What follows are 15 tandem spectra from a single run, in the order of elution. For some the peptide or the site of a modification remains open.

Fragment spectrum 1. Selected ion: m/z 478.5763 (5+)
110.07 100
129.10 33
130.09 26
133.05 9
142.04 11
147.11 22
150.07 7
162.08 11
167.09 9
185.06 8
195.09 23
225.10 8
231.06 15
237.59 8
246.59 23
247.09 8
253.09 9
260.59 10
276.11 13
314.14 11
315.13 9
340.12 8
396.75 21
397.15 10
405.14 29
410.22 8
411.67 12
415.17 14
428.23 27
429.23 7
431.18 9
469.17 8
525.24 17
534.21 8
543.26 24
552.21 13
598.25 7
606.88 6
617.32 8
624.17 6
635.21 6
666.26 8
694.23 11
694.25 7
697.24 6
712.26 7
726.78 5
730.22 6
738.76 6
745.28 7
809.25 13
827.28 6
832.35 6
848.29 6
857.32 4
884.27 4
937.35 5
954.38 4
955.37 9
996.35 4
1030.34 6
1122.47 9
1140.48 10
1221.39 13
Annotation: no assignments
Interpretation: no confident match

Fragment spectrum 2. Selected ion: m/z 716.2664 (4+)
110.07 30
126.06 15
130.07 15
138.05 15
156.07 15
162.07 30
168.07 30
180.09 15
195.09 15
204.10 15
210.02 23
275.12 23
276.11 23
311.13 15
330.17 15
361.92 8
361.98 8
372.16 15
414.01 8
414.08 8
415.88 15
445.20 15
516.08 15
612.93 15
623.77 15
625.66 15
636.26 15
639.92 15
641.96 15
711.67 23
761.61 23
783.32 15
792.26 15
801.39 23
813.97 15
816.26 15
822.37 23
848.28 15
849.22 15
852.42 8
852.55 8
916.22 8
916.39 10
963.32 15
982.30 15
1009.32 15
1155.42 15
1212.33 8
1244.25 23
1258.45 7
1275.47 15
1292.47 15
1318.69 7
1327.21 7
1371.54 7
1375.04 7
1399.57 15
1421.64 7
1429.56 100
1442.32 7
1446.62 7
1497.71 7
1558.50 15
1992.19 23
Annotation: no assignments
Interpretation: no reliable match

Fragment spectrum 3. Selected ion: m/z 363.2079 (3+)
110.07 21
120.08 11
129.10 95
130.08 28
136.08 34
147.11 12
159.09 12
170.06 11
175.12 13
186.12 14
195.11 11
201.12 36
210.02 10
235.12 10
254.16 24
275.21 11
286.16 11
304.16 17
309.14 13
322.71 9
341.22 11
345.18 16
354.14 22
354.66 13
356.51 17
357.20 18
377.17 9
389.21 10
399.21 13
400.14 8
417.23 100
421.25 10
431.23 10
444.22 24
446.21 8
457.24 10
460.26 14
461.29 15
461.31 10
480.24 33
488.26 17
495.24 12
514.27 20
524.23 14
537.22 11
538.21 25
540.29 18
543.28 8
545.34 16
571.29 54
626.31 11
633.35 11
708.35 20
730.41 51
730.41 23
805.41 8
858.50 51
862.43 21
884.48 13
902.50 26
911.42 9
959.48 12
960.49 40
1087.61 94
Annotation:
y1: 175.12
y2: 304.16
y4: 545.34
y5(2+): 322.71
y7: 902.50
b2: 186.12
b5: 543.28
y7-18: 884.48
precursor-18(3+): 357.20
precursor: 1087.61
Interpretation: GKEEVKIER - 0.65 / DLKPGDSVKK via the M+1 peak - 0.10
More than one peptide fits the precursor and some of the fragments.

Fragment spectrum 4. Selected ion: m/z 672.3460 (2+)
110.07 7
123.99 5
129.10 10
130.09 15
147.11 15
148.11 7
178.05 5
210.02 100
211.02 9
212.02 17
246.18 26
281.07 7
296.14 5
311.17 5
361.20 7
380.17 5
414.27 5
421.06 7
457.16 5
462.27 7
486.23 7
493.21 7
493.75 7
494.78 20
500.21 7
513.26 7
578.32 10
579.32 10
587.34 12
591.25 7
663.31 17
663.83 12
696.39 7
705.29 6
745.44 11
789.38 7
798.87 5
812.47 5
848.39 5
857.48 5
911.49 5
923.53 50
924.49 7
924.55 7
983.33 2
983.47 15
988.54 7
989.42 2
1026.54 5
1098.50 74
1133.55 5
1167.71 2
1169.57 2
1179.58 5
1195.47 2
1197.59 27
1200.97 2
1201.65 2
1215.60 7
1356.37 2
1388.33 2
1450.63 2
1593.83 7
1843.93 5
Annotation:
y1: 147.11
y2: 246.18
y3: 361.20
y8: 848.39
y10: 1133.55
b9: 983.47
b10: 1098.50
b11: 1197.59
y1-17: 130.09
y9-18(2+): 493.75
b11-18: 1179.58
a11: 1169.57
precursor-17(2+): 663.83
Interpretation: LPERPTSSDDVK - 0.65

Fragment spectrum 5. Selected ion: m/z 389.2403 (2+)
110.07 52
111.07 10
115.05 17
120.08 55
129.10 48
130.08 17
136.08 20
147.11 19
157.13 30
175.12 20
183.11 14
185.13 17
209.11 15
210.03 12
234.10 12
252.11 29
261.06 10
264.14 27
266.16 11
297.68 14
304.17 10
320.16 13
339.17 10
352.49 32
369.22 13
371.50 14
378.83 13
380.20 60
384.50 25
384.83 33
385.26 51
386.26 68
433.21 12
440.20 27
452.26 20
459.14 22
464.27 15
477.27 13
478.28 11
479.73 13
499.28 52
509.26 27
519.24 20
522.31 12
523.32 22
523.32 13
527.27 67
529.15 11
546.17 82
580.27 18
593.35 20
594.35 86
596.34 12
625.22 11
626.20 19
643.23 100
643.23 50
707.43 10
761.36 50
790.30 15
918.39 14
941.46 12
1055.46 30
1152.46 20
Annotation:
y1: 175.12
y3: 385.26
y4: 522.31
y5: 593.35
b2: 185.13
a2: 157.13
imm(H): 110.07
Interpretation: ALAHPLR - 0.45

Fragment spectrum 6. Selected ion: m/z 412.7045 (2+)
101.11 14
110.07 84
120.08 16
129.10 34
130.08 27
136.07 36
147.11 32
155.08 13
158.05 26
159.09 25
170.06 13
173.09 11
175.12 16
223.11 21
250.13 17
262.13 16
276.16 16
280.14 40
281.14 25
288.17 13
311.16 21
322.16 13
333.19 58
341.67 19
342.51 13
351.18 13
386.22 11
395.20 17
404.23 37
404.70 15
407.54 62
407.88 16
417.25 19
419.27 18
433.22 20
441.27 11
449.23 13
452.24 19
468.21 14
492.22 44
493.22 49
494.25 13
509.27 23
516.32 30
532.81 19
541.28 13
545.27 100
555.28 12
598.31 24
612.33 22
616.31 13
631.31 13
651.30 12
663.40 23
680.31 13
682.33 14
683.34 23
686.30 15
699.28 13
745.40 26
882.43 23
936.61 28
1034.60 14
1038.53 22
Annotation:
y1: 147.11
y2: 333.19
y4: 545.27
y5: 682.33
y5(2+): 341.67
b3: 280.14
b5: 492.22
b3-18: 262.13
imm(K): 101.11
imm(H): 110.07
Interpretation: AAHPDWK - 0.50

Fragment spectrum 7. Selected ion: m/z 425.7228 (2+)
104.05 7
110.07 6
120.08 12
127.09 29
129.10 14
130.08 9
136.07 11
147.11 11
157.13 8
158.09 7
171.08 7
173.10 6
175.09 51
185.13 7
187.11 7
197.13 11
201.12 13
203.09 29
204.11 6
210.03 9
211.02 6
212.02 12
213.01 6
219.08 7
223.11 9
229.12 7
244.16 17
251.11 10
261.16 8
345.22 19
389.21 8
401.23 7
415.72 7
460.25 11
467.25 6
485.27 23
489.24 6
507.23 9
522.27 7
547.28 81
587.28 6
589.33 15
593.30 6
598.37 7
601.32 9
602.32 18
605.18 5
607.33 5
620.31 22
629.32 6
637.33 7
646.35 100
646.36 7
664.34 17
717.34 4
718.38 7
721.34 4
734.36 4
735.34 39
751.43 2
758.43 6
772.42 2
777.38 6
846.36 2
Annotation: no assignments
Interpretation: none found

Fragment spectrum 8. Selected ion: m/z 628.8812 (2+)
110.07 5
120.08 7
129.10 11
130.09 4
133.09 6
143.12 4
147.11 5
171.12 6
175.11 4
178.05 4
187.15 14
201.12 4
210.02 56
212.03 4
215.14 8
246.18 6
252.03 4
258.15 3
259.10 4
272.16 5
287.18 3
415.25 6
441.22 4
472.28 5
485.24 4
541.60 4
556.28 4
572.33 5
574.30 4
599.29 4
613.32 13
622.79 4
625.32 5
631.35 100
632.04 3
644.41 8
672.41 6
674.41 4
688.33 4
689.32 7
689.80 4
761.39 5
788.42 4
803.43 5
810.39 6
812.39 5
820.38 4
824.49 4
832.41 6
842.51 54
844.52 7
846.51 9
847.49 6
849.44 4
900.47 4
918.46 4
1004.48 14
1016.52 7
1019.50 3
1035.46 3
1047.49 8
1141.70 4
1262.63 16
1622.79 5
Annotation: no assignments
Interpretation: no confident match

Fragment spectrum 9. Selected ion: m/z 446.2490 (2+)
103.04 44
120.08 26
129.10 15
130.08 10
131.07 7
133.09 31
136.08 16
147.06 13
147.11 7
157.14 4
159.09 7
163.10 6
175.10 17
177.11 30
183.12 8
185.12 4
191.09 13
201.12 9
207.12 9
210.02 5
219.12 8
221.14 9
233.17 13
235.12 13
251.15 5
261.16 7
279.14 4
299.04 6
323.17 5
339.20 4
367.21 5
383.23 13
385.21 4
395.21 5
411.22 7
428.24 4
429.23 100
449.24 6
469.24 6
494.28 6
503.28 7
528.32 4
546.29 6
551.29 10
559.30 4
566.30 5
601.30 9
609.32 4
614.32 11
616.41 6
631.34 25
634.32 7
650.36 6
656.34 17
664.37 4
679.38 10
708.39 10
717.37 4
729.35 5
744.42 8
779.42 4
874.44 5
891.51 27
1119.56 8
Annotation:
y1: 147.11
y4: 503.28
y5: 631.34
y6: 744.42
b2: 261.16
y1-18: 129.10
y5-17: 614.32
a2: 233.17
imm(F): 120.08
Interpretation: FIQNLEK - 0.40 / FIQDLQK - 0.20 / FLQELNK - 0.15
More than one peptide fits the precursor and some of the fragments.

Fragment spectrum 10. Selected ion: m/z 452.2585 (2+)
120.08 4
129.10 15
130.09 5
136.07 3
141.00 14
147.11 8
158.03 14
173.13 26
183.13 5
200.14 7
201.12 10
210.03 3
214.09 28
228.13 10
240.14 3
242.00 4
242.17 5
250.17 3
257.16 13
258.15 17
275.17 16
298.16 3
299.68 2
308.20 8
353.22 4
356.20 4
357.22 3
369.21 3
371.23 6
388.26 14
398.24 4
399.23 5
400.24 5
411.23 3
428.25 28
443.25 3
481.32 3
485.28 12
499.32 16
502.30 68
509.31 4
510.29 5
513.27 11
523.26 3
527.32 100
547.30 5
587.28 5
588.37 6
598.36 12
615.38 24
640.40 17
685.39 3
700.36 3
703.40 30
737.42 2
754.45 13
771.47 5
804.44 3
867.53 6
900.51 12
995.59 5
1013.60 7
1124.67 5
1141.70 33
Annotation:
y1: 147.11
y2: 275.17
y3: 388.26
y5: 588.37
y6: 703.40
b2: 201.12
y1-18: 129.10
y1-17: 130.09
y2-18: 257.16
y2-17: 258.15
y3-17: 371.23
y6-18: 685.39
a2: 173.13
precursor-18(2+): 443.25
Interpretation: SLDTVLQK - 0.90

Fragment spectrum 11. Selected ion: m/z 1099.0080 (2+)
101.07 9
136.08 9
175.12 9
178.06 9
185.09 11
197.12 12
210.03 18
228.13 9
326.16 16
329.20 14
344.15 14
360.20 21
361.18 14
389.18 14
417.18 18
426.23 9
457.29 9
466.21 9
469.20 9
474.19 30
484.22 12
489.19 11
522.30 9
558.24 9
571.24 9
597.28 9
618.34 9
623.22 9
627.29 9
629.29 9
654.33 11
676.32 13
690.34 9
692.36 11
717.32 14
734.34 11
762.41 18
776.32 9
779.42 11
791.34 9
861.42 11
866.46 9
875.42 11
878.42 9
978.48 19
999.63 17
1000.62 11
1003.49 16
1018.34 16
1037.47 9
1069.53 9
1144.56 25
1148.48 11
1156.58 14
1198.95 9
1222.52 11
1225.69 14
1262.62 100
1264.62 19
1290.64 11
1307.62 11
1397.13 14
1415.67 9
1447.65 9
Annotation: no assignments
Interpretation: unidentified

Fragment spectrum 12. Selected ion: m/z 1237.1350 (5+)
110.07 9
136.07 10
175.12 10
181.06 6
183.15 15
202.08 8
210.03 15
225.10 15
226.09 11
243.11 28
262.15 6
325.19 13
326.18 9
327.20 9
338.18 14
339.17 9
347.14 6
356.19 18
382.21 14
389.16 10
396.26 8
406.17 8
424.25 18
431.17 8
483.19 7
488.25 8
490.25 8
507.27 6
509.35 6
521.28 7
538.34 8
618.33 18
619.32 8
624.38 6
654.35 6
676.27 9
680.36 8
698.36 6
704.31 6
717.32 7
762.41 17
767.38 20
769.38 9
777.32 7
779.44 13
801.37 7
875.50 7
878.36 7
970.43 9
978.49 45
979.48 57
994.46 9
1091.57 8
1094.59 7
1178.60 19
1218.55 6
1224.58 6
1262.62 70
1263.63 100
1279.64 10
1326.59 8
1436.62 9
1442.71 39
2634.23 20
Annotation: no assignments
Interpretation: no reliable match

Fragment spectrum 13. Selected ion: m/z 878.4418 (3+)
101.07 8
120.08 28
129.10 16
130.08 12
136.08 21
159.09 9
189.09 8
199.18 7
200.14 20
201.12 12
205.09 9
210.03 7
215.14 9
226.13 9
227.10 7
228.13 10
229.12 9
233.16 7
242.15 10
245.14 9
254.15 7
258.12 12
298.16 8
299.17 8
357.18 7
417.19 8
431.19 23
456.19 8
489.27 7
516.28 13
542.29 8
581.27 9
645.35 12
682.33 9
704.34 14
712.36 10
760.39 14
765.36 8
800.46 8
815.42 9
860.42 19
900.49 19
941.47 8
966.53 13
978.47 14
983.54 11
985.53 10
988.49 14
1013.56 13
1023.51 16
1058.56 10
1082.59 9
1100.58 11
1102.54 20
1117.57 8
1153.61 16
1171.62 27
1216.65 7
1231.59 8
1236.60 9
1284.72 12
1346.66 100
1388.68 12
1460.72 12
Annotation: no assignments
Interpretation: unknown

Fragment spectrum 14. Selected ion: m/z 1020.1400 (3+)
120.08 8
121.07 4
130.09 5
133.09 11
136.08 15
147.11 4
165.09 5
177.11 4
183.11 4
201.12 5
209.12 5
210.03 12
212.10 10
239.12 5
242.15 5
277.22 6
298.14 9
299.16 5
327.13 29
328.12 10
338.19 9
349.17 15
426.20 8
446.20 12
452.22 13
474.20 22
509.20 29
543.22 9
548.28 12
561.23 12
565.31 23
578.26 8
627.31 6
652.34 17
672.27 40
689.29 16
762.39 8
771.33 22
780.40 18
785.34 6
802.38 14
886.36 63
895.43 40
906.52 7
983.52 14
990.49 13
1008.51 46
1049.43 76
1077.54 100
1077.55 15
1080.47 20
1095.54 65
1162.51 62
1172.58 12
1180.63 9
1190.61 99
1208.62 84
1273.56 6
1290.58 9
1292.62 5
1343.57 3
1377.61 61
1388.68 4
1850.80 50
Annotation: no assignments
Interpretation: not identified

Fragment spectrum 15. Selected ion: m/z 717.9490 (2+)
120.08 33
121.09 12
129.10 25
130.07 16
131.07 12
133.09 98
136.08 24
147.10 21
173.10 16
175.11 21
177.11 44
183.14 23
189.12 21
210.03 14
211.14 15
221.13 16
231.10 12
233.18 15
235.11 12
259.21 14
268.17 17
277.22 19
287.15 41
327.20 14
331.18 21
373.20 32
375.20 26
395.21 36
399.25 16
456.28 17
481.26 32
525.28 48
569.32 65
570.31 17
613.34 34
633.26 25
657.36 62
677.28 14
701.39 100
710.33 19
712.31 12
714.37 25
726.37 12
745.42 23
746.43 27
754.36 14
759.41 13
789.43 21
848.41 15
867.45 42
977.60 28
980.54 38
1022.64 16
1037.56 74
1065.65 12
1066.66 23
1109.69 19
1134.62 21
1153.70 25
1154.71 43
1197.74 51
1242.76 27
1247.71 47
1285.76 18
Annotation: no assignments
Interpretation: unidentified

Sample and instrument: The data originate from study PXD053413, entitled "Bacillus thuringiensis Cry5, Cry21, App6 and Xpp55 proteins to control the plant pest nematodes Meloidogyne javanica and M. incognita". The sample analysed here came from Bacillus thuringiensis. The study tested the toxicity of Bacillus thuringiensis crystal proteins (Cry5, Cry21, App6, Xpp55) against the root-knot nematodes Meloidogyne javanica and M. incognita, in vitro and in planta with wild Bt strains. A single proteomic run was acquired, probably to identify the crystal proteins of a Bt strain. Proteins were subjected to digestion with trypsin. The measurements were made on TripleTOF 6600.